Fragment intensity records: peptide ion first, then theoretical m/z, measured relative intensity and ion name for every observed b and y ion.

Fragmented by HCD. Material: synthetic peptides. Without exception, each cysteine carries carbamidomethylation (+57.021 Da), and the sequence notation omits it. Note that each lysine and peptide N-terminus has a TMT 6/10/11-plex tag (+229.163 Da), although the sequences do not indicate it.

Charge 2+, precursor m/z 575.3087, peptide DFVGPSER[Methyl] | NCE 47
{189.135, 91} [y1]
{318.177, 5} [y2]
{345.197, 100} [b1]
{405.209, 2} [y3]
{492.266, 48} [b2]
{502.262, 6} [y4]
{559.283, 9} [y5]
{591.334, 14} [b3]
{648.355, 22} [b4]
{658.352, 3} [y6]
{805.420, 9} [y7]
{832.440, 1} [b6]

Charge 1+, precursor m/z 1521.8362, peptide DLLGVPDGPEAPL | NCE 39
{229.155, 8} [y2]
{300.192, 1} [y3]
{345.197, 49} [b1]
{458.281, 39} [b2]
{571.365, 35} [b3]
{628.387, 100} [b4]
{727.455, 23} [b5]
{939.535, 7} [b7]
{1222.652, 1} [b10]

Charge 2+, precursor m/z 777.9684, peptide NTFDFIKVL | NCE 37
{231.170, 11} [y2]
{344.213, 35} [b1]
{445.261, 24} [b2]
{588.428, 40} [y3]
{592.329, 14} [b3]
{662.887, 63} [b7²⁺]
{701.512, 13} [y4]
{707.356, 100} [b4]
{712.421, 34} [b8²⁺]
{848.581, 47} [y5]
{854.425, 54} [b5]
{963.608, 16} [y6]
{967.509, 44} [b6]
{1110.676, 11} [y7]
{1211.724, 19} [y8]

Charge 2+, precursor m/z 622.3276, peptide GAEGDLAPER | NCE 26
{175.119, 20} [y1]
{287.192, 2} [b1]
{358.229, 4} [b2]
{401.214, 6} [y3]
{472.251, 3} [y4]
{487.271, 7} [b3]
{585.336, 96} [y5]
{659.320, 100} [b5]
{757.384, 9} [y7]
{772.404, 6} [b6]
{843.441, 27} [b7]
{886.427, 1} [y8]
{1069.536, 18} [b9]

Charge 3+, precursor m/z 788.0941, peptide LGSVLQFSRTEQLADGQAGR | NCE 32
{488.258, 4} [y5]
{724.409, 1} [b11²⁺]
{788.438, 100} [b12²⁺]
{938.012, 4} [b15²⁺]

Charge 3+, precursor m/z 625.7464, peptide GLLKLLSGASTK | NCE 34
{287.192, 14} [b1]
{376.276, 34} [y1]
{400.276, 23} [b2]
{435.812, 64} [b4²⁺]
{477.323, 18} [y2]
{492.355, 93} [b5²⁺]
{513.360, 23} [b3]
{548.897, 86} [b6²⁺]
{564.355, 39} [y3]
{592.413, 52} [b7²⁺]
{620.923, 25} [b8²⁺]
{635.393, 16} [y4]
{656.442, 30} [b9²⁺]
{681.940, 23} [y9²⁺]
{692.414, 66} [y5]
{699.958, 16} [b10²⁺]
{738.482, 18} [y10²⁺]
{750.482, 11} [b11²⁺]
{779.446, 100} [y6]
{795.024, 9} [y11²⁺]
{870.618, 7} [b4]
{892.530, 45} [y7]
{983.702, 7} [b5]
{1005.614, 27} [y8]
{1096.786, 2} [b6]
{1183.818, 2} [b7]
{1240.839, 5} [b8]
{1311.876, 2} [b9]

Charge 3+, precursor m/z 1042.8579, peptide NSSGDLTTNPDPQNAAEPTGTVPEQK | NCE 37
{344.213, 5} [b1]
{365.718, 5} [y4²⁺]
{376.276, 13} [y1]
{415.253, 1} [y5²⁺]
{431.245, 3} [b2]
{504.334, 13} [y2]
{518.277, 3} [b3]
{575.299, 2} [b4]
{593.337, 3} [y9²⁺]
{633.377, 4} [y3]
{690.326, 33} [b5]
{730.430, 100} [y4]
{803.410, 14} [b6]
{829.498, 8} [y5]
{904.457, 11} [b7]
{930.546, 2} [y6]
{1005.505, 9} [b8]
{1119.548, 25} [b9]
{1185.668, 27} [y9]
{1331.628, 17} [b11]
{1385.747, 3} [y11]
{1556.739, 1} [b13]

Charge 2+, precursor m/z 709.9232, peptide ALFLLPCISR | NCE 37
{175.119, 37} [y1]
{262.151, 8} [y2]
{301.207, 76} [b1]
{375.235, 7} [y3]
{414.291, 55} [b2]
{535.266, 2} [y4]
{561.360, 68} [b3]
{632.318, 53} [y5]
{674.444, 100} [b4]
{745.403, 28} [y6]
{787.528, 94} [b5]
{858.487, 33} [y7]
{1005.555, 47} [y8]
{1044.611, 11} [b7]
{1118.639, 44} [y9]
{1157.695, 2} [b8]

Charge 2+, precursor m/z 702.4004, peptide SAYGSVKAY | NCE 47
{182.081, 3} [y1]
{317.202, 100} [b1]
{388.239, 84} [b2]
{551.303, 45} [b3]
{608.324, 64} [b4]
{610.376, 23} [y3]
{695.356, 74} [b5]
{709.445, 4} [y4]
{794.425, 11} [b6]
{796.477, 5} [y5]
{853.498, 6} [y6]
{1016.561, 2} [y7]

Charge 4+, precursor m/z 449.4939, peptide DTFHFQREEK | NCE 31
{345.197, 10} [b1]
{365.690, 11} [b4²⁺]
{376.276, 7} [y1]
{387.872, 1} [b7³⁺]
{395.735, 3} [y4²⁺]
{401.554, 29} [y7³⁺]
{439.224, 2} [b5²⁺]
{446.245, 23} [b2]
{450.577, 2} [y8³⁺]
{459.764, 22} [y5²⁺]
{473.900, 1} [b9³⁺]
{484.260, 5} [y9³⁺]
{503.253, 2} [b6²⁺]
{505.318, 3} [y2]
{533.298, 100} [y6²⁺]
{593.313, 42} [b3]
{601.828, 32} [y7²⁺]
{634.361, 3} [y3]
{675.362, 1} [y8²⁺]
{725.886, 1} [y9²⁺]
{730.372, 3} [b4]

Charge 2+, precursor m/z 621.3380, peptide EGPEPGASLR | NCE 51
{175.119, 100} [y1]
{288.203, 11} [y2]
{359.213, 59} [b1]
{375.235, 6} [y3]
{416.234, 71} [b2]
{446.272, 6} [y4]
{503.294, 5} [y5]
{513.287, 14} [b3]
{600.346, 71} [y6]
{642.330, 79} [b4]
{729.389, 2} [y7]
{739.382, 7} [b5]
{796.404, 23} [b6]
{826.442, 4} [y8]
{867.441, 5} [b7]
{883.463, 14} [y9]

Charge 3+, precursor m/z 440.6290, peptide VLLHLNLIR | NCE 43
{175.119, 33} [y1]
{288.203, 5} [y2]
{329.239, 60} [b1]
{346.736, 8} [b4²⁺]
{383.240, 1} [y6²⁺]
{401.287, 9} [y3]
{442.323, 100} [b2]
{515.330, 27} [y4]
{555.407, 62} [b3]
{628.414, 19} [y5]
{692.466, 3} [b4]
{765.473, 5} [y6]
{878.557, 1} [y7]